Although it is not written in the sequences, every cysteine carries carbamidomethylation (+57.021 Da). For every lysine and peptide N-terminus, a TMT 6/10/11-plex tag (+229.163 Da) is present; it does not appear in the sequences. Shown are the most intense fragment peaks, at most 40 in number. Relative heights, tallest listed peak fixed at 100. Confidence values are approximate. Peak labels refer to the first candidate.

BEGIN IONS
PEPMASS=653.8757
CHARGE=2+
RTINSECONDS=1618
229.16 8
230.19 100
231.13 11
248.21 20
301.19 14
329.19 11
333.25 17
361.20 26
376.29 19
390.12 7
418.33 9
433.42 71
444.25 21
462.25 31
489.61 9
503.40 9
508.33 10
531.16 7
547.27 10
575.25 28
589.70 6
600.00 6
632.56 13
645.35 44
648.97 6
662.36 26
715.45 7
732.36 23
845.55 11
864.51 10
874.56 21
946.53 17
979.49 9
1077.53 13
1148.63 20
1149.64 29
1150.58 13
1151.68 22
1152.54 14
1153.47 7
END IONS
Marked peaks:
a1: 333.25
b1: 361.20
y1: 376.29
y2: 433.42
b2-H2O: 444.25
b2: 462.25
y3-NH3: 531.16
a3: 547.27
b3: 575.25
y4: 645.35
b4: 662.36
y5-NH3: 715.45
y5: 732.36
y6: 845.55
b6: 874.56
y7: 946.53
Putative IDs:
1) MTISPDGK (0.99)
Calculated monoisotopic mass: 1305.7368 Da
Share of listed intensity explained: 50%
Backbone bonds with an ion: 6 of 7
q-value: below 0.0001
Source protein: Cell adhesion molecule CEACAM18 (Ceacam18, Q9D871)
Protein positions: 183-190
Organism: Mus musculus
Observed mass: 1305.737 Da

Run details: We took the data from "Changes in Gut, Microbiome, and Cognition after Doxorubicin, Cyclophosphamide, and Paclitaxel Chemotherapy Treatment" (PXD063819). The sample is from Mus musculus. Mice were treated with chemotherapy (doxorubicin, cyclophosphamide and paclitaxel) to relate intestinal inflammation, gut microbiome changes and cognitive changes. Proteins were quantified in one TMT multiplex combining treated and control samples, split into basic-pH super-fractions. Proteolytic enzyme: trypsin. Which instrument? Orbitrap Eclipse. Fragment masses are of low resolution, good to about 0.5 m/z.